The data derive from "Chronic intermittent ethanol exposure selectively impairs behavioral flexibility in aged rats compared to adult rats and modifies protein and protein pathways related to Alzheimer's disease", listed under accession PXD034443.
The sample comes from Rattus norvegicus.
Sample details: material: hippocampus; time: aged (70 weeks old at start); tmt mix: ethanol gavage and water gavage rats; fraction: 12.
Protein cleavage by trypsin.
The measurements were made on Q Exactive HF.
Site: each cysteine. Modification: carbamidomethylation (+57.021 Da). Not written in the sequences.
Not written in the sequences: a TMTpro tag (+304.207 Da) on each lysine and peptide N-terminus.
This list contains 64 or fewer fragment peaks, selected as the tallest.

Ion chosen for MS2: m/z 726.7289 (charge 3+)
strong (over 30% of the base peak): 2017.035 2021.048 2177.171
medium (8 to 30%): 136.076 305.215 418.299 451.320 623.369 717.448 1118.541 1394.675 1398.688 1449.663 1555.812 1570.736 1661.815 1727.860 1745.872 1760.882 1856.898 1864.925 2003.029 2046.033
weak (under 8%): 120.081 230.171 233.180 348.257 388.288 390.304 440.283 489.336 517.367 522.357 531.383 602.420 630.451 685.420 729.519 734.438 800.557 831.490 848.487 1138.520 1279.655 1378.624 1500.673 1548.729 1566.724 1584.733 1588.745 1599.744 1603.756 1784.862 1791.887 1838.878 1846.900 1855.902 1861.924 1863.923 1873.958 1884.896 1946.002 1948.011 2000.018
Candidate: IVLVAMETWADGDK, carrying a sodium ion in place of a proton (+21.982 Da) at an undetermined site [high, 90%]
Protein: ADAM metallopeptidase domain 11 (Adam11, D4A6U1)
Location: 250-263
Organism: Rattus norvegicus
Neutral mass: 2177.165 Da
Explained peaks: whole tag (305.215) | a1 (390.304) | b1 (418.299) | y1 (451.320) | b2 (517.367) | y3 (623.369) | b3 (630.451) | b4 (729.519) | b5 (800.557) | y9 (1378.624) | y10 (1449.663) | y11 (1548.729) | b11 (1555.812) | y12 (1661.815) | b13 (1727.860) | y13 (1760.882)